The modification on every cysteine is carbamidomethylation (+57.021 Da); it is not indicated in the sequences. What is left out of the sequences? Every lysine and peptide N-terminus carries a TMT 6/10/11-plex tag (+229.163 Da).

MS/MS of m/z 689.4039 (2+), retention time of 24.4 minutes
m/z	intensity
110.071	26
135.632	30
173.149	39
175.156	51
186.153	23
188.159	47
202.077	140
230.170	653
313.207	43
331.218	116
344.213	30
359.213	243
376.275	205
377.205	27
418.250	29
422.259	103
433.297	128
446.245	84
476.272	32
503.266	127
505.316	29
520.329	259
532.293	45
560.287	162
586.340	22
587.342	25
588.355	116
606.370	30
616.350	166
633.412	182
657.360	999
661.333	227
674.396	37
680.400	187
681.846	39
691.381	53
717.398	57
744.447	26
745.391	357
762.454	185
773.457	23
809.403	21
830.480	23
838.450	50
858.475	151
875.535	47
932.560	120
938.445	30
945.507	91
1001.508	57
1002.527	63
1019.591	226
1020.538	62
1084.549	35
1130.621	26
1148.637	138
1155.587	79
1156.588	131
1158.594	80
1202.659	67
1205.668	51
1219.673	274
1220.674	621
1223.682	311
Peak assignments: {"y1": 376.275, "y2": 433.297, "y3": 520.329, "y4": 633.412, "y5": 762.454, "y6": 875.535, "y7": 932.560, "y8": 1019.591, "b1": 359.213, "b2": 446.245, "b3": 503.266, "b4": 616.350, "b5": 745.391, "b6": 858.475, "b7": 945.507, "b8": 1002.527, "y5-H2O": 744.447, "a1": 331.218, "a2": 418.250, "a4": 588.355, "a5": 717.398, "a6": 830.480, "prec-H2O++": 680.400, "cleaved tag": 230.170}
Peptide candidates:
  ESGIELSGK (0.65)
  ESGIEISGK (0.35)
I/L variants: identical fragment masses.

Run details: The sample analysed here came from Chryseobacterium sp. P567. Sample conditions: strain: WX1; material: cells; time: 24 h; medium: doxycycline degradation medium. Proteins were proteolysed with trypsin. Instrument: Orbitrap Exploris 480 (fragmentation by HCD).